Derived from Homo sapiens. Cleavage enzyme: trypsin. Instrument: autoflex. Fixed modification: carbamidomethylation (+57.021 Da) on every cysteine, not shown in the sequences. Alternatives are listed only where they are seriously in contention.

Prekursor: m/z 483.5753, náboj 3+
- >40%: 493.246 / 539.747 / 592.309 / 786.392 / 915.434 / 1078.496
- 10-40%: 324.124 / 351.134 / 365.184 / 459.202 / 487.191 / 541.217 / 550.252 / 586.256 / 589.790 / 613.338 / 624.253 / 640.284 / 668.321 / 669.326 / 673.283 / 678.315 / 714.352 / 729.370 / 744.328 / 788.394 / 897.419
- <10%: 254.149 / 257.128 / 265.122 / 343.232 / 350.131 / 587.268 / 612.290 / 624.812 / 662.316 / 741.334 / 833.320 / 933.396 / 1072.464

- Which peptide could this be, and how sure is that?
  LSAVYEGHVSCVK
Confidence: very strong, 99%
Close rivals: none

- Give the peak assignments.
  b3-H2O 254.15, y6(2+) 365.18, int YEGH 487.19, y4 493.25, y9(2+) 539.75, y5 592.31, y11(2+) 624.81, y12(2+) 668.32, y6 729.37, y7 786.39, y8-H2O 897.42, y8 915.43, y9 1078.50

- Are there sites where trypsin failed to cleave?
  None were missed.